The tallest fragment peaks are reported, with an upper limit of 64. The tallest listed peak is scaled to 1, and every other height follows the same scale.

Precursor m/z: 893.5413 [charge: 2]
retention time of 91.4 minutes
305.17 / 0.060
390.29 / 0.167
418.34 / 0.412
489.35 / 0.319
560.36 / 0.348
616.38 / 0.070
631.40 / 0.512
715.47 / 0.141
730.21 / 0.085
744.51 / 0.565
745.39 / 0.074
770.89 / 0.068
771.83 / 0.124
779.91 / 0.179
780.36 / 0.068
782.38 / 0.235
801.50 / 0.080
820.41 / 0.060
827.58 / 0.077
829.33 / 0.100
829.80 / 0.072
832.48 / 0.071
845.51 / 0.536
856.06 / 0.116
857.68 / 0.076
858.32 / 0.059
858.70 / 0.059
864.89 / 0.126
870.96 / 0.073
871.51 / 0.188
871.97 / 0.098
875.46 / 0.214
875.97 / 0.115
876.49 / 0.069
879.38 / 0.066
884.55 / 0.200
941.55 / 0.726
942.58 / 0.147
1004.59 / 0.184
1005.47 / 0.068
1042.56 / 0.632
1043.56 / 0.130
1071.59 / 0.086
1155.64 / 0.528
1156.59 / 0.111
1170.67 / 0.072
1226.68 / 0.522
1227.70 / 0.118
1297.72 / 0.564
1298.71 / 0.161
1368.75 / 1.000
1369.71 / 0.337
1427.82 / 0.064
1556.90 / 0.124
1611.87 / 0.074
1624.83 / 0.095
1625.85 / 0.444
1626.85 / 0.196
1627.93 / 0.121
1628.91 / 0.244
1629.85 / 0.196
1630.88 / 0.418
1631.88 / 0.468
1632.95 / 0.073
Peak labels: 616.38 is y6 | 715.47 is y7 | 941.55 is y9 | 1042.56 is y10 | 1155.64 is y11 | 1226.68 is y12 | 1297.72 is y13 | 1368.75 is y14 | 418.34 is b1 | 489.35 is b2 | 560.36 is b3 | 631.40 is b4 | 744.51 is b5 | 845.51 is b6 | 1071.59 is b8 | 1170.67 is b9 | 1427.82 is b12 | 1611.87 is b14 | 827.58 is b6-H2O | 390.29 is a1 | 884.55 is precursor-H2O(2+) | 745.39 is b5 13C | 1043.56 is y10 13C | 1156.59 is y11 13C | 1227.70 is y12 13C | 1298.71 is y13 13C | 1369.71 is y14 13C
Suggested sequence: [TMTpro]-LAAALTPEVTGVLAR (prob. 0.99)
Elemental formula: C74[13C]7H141N19[15N]2O23 | Mass error: -0.2 ppm | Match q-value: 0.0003 | Organism: Streptomyces formicae

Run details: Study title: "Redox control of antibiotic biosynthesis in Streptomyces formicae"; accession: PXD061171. Sample source (organism): Streptomyces formicae. Sample details: material: whole-cell biomass; medium: SFM agar; time: 5 days growth. Digest: trypsin. Fragmentation: CID; instrument: Orbitrap Eclipse. Low-resolution MS/MS; allow 0.5 m/z on fragment masses.